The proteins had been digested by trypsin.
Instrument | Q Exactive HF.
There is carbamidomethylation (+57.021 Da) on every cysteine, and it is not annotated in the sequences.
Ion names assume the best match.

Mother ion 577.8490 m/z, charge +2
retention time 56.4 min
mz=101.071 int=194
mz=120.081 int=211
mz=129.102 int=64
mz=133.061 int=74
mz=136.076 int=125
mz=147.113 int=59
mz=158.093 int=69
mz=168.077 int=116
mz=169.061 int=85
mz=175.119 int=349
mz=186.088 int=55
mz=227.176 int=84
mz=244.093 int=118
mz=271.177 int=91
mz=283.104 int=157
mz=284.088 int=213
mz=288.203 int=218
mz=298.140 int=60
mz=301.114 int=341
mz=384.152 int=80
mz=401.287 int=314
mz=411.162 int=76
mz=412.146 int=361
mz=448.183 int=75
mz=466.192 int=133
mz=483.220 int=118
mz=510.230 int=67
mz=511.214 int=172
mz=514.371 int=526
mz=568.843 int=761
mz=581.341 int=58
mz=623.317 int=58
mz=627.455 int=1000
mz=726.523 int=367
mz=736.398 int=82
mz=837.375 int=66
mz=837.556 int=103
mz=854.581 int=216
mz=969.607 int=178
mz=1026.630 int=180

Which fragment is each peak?
y1 175.119
y2 288.203
y3 401.287
y4 514.371
y5 627.455
y6 726.523
y7 854.581
y8 969.607
y9 1026.630
b2 186.088
b3 301.114
y2-NH3 271.177
y7-NH3 837.556
b2-H2O 168.077
b2-NH3 169.061
b3-H2O 283.104
b3-NH3 284.088
b4-H2O 411.162
b4-NH3 412.146
b5-H2O 510.230
b5-NH3 511.214
b6-H2O 623.317
b7-H2O 736.398
a1 101.071
a2 158.093
parent-H2O 2+ 568.843
internal-LL 227.176
internal-DQ 244.093

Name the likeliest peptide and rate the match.
#1 QGDQVLLILR - very strong

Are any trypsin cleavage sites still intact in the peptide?
The peptide contains none.

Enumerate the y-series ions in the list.
y1, y2, y3, y4, y5, y6, y7, y8 and y9.

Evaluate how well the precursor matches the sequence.
A theoretical m/z of 577.8482 puts the error at +1.3 ppm.